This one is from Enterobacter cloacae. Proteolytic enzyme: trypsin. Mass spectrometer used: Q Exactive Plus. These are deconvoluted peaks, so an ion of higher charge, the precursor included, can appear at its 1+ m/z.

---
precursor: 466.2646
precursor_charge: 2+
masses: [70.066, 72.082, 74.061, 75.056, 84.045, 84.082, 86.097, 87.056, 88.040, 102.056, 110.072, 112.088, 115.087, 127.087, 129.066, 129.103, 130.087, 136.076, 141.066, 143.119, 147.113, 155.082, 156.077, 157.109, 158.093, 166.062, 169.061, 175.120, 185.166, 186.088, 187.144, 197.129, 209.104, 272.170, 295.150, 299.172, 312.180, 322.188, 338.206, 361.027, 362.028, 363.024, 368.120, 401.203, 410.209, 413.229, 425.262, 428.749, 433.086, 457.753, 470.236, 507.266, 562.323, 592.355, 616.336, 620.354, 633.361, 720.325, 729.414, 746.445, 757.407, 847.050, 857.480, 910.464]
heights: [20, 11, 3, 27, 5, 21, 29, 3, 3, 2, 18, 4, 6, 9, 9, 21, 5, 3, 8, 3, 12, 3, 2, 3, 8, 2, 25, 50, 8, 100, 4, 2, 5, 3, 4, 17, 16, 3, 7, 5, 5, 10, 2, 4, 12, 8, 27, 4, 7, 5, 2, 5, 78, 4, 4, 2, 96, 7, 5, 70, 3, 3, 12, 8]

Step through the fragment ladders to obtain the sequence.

From precursor m/z 466.2646 and charge 2+, the neutral mass comes to 930.515 Da.

We read the y series from the C-terminus, starting from water plus a proton (19.018):
y1 175.120: +156.102 = R
y2 312.180: +137.060 = H
y3 425.262: +113.082 = L/I
y4 562.323: +137.061 = H
y5 633.361: +71.038 = A
y6 746.445: +113.084 = L/I
Beyond the last y ion, up to the whole peptide (MH+): 185.08 = perhaps A + N, or G + Q (order unknown)

b ions read from the N-terminal end; the starting point is a proton (1.007):
b2 186.088: +185.081 = perhaps A + N, or G + Q (order unknown)
b3 299.172: +113.084 = L/I
b5 507.266: +208.094 = perhaps A + H (order unknown)
b6 620.354: +113.088 = L/I
b7 757.407: +137.053 = H
How far from the last b ion to MH+ minus water? 156.10 = R

Result: <185.081>LAHLHR, incomplete where a mass is shown. L stands for leucine or isoleucine, which have the same mass.

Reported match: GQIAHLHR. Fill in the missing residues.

The gap of 185.081 is GQ, calculated 185.080.
The peptide's calculated mass is 930.515 Da.

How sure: 99%
Ion assignments: immonium Q-NH3 at 84.05, immonium L/I at 86.10, immonium H at 110.07, immonium R-NH3 at 112.09, y1-H2O at 157.11, a2 at 158.09, b2-NH3 at 169.06, y1 at 175.12, b2 at 186.09, internal-AH at 209.10, y2-NH3 at 295.15, b3 at 299.17, y2 at 312.18, internal-IAH at 322.19, y3 at 425.26, p-NH3 2+ at 457.75, b5 at 507.27, y4 at 562.32, a6 at 592.36, y5-NH3 at 616.34, b6 at 620.35, y5 at 633.36, y6-NH3 at 729.41, y6 at 746.45, b7 at 757.41, y7-NH3 at 857.48